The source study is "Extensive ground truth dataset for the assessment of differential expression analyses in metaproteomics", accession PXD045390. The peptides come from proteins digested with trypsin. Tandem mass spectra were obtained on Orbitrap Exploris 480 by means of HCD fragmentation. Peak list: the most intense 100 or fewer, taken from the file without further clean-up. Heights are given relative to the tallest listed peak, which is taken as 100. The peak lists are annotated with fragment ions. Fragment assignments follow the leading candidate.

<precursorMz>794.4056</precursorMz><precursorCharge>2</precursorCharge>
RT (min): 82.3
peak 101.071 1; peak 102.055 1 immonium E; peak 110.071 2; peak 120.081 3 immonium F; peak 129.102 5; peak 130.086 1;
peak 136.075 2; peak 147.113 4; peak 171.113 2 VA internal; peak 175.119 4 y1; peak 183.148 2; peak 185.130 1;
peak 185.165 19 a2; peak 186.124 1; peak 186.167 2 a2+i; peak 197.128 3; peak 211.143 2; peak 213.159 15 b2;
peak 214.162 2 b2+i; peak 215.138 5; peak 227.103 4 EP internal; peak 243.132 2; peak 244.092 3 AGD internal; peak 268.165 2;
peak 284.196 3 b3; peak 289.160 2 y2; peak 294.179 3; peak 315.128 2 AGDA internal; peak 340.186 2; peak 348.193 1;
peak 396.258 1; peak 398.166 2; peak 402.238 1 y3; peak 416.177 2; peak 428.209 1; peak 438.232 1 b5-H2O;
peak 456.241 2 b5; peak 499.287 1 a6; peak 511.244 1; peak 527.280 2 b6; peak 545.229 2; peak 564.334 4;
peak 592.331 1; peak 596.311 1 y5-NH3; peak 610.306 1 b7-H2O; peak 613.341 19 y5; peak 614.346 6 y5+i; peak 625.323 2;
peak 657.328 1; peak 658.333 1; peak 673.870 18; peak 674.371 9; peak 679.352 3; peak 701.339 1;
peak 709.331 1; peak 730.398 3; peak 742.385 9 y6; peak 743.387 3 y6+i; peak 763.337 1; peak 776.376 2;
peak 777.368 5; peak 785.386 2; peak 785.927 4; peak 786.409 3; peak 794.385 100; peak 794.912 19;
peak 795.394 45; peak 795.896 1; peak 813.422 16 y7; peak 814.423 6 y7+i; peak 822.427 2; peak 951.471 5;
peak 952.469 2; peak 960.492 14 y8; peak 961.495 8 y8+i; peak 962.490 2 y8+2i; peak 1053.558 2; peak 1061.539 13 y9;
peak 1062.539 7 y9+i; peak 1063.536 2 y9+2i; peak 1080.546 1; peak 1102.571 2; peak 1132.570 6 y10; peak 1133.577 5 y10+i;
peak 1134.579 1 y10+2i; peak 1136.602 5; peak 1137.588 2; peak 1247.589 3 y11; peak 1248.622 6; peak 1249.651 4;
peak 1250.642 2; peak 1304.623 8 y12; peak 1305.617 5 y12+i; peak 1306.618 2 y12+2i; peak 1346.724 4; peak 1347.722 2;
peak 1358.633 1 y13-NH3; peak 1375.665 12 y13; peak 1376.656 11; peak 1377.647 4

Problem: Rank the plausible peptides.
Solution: LVAGDATFAEPNLNR 99%